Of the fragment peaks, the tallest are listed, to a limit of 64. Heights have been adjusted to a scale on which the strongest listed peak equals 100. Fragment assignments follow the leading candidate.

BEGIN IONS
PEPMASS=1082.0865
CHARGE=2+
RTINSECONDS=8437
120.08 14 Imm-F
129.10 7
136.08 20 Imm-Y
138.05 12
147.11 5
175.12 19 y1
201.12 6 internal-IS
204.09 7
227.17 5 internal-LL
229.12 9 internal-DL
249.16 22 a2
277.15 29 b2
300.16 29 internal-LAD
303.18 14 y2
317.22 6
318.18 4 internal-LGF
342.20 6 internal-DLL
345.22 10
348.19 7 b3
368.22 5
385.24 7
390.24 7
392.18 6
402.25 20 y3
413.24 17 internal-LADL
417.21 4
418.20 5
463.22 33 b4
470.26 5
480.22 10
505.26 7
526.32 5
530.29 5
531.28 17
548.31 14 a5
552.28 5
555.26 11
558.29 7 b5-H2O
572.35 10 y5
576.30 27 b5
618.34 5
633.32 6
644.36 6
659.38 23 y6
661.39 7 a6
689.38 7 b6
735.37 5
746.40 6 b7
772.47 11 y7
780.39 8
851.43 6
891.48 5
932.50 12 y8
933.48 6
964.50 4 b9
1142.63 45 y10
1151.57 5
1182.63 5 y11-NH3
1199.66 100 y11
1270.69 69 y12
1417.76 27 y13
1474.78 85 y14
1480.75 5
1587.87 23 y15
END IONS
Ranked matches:
* YLADLLGFAGPLC(+57.02)ISGIVQR (very strong, 99%)
Theoretical neutral mass: 2162.1558 Da; Precursor mass error: +1.2 ppm; Bonds covered: 16 of 19; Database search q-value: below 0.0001; Measured neutral mass: 2162.158 Da

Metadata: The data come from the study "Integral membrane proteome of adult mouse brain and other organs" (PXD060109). Source organism: Mus musculus. Experimental condition: genotype: wild type; material: skeletal muscle; extract: integral membrane fraction (carbonate-extracted); time: adult. Proteins were cut into peptides with trypsin.